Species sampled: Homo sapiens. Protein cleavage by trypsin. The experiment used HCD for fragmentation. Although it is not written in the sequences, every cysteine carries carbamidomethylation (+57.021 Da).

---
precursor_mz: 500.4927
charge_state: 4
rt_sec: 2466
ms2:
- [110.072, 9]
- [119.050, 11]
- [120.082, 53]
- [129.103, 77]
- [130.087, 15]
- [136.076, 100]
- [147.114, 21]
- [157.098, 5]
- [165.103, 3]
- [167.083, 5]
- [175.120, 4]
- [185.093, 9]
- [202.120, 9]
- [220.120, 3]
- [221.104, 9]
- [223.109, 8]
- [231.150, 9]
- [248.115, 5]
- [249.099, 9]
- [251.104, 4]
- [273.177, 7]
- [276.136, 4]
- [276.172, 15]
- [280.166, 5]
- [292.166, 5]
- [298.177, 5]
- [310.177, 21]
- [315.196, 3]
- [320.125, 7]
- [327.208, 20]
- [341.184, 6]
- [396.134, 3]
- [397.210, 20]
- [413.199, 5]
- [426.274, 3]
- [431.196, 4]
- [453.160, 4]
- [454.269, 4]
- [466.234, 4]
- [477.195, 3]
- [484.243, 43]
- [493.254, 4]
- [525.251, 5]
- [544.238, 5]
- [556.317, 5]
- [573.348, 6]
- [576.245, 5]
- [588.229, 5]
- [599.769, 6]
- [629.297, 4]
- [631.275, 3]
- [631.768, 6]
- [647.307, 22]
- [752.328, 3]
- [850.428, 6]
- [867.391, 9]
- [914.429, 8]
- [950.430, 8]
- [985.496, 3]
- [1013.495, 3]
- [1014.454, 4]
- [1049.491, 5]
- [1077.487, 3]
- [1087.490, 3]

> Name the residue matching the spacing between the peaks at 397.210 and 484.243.
Peak-to-peak difference 87.033; matches serine (S), residue mass 87.032.

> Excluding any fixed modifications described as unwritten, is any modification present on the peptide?
Yes, report oxidation on M9.

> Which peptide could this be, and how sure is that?
FKPSLFQHM[+15.9949]GYYSSYK, high, 99%

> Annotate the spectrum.
136.08,imm. Y
129.10,y1-H2O
120.08,imm. F
484.24,y4
647.31,y5
147.11,y1
310.18,y2
397.21,y3
276.17,b2
130.09,y1-NH3
110.07,imm. H
185.09,internal PS
867.39,y7
223.11,internal YS-CO
950.43,y8-CH4SO
573.35,b5
631.77,y10-NH3++
292.17,y2-H2O
280.17,internal PSL-H2O
576.25,y9++
167.08,internal PS-H2O
556.32,b5-NH3
157.10,internal PS-CO
298.18,internal PSL
251.10,internal YS
466.23,y4-H2O
629.30,y5-H2O
276.14,internal FQ
426.27,internal KPSL
1087.49,y9-CH4SO
631.28,y10-H2O++

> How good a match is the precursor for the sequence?
Error in ppm: +3.6 (calculated m/z 500.4909).

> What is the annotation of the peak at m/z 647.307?
m/z 647.307 is labelled y5, which refers to the last 5 residues (YSSYK), charge 1+.

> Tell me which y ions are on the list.
y1, y2, y3, y4, y5, y7 and y9.

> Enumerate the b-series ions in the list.
b2 and b5.